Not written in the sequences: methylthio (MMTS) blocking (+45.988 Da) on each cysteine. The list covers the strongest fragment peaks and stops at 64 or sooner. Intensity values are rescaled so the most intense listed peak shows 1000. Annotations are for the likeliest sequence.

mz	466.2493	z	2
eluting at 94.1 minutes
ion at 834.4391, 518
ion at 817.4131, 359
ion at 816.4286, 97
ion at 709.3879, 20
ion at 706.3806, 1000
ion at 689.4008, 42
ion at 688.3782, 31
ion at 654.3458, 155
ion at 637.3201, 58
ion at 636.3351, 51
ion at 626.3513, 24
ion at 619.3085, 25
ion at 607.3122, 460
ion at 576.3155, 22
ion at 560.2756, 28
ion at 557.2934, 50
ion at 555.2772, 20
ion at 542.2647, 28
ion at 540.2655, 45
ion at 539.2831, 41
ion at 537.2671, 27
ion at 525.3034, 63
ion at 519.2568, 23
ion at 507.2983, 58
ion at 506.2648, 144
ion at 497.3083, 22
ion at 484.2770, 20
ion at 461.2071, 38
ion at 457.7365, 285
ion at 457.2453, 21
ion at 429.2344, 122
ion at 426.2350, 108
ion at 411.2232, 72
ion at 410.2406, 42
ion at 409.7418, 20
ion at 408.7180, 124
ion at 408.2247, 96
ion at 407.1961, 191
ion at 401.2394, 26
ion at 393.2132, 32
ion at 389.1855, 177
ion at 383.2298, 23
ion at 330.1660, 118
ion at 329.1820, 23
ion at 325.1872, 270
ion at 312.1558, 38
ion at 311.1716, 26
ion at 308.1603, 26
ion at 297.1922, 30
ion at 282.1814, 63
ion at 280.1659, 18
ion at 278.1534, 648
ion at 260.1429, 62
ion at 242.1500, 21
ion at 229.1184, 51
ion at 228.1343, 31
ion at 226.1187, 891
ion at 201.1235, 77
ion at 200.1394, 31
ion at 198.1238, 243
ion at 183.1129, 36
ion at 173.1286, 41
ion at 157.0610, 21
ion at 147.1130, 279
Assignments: 147.1130 y1, 278.1534 y2, 407.1961 y3, 506.2648 y4, 607.3122 y5, 706.3806 y6, 834.4391 y7, 226.1187 b2, 325.1872 b3, 426.2350 b4, 525.3034 b5, 654.3458 b6, 260.1429 y2-H2O, 389.1855 y3-H2O, 816.4286 y7-H2O, 817.4131 y7-NH3, 408.7180 y7-H2O 2+, 308.1603 b3-NH3, 408.2247 b4-H2O, 507.2983 b5-H2O, 636.3351 b6-H2O, 637.3201 b6-NH3, 198.1238 a2, 297.1922 a3, 497.3083 a5, 626.3513 a6, 457.2453 prec-H2O 2+, 457.7365 prec-NH3 2+, 173.1286 internal VT-CO, 183.1129 internal VT-H2O, 200.1394 internal QV-CO, 201.1235 internal VT, 228.1343 internal QV, 229.1184 internal VE, 311.1716 internal QVT-H2O, 312.1558 internal TVE-H2O, 329.1820 internal QVT, 330.1660 internal TVE, 429.2344 internal VTVE, 461.2071 internal TVEM
Proposed sequence: PQVTVEMK
Confidence: almost certain, 99%
Could also be: -
Modified residues: none | Elemental formula: C40H70N10O13S | Error: -0.4 ppm | Intensity explained: 90% | Taxon: Mus musculus | Measured neutral mass: 930.484 Da | Peptide ends: one end was not made by the enzyme

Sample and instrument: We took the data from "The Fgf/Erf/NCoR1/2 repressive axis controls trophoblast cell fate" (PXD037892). Source organism: Mus musculus. The sample: strain: TSGFP trophoblast stem cell line; material: trophoblast stem cells; genotype: Tbl1x-3xFlag overexpression; treatment: PD0325901; dose: 3 µM; extract: anti-FLAG co-immunoprecipitation of nuclear extract, on-bead digest; method: Orbitrap Fusion Lumos. Proteins were subjected to digestion with trypsin. Peptides were fragmented with HCD.